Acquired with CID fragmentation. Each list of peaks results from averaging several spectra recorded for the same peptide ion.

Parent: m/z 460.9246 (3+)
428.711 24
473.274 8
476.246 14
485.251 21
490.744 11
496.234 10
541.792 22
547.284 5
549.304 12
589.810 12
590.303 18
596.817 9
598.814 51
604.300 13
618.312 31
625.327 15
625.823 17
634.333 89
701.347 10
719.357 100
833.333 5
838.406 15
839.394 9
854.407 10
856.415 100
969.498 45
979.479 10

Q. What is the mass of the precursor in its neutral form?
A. 1379.752 Da. Working: subtract the proton mass 1.00728 from the m/z, then multiply by 3.

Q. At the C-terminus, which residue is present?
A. Arginine, symbol R.

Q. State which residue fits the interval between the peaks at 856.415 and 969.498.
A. The gap is 113.083, which matches leucine or isoleucine (L/I), residue mass 113.084.

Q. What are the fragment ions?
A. y5 618.312, y6 +T 719.357, y7 +H 856.415, y7++ 428.711, y8 +L 969.498, y8++ 485.251, y9++ +I 541.792, y10++ +N 598.814, y11++ +A 634.333, y6-H2O 701.347, y7-H2O 838.406, y7-NH3 839.394, y8-H2O++ 476.246, y10-H2O++ 589.810, y10-NH3++ 590.303, y11-H2O++ 625.327, y11-NH3++ 625.823

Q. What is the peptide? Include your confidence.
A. LANILHTNELSR 0.99

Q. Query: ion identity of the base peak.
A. The peak at m/z 719.357 comes from y6, that is, the last 6 residues (TNELSR), charge 1+.

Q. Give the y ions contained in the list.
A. y5, y6, y7, y8, y9, y10 and y11.

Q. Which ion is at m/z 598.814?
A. m/z 598.814 is y10++: the last 10 residues (NILHTNELSR), charge 2+.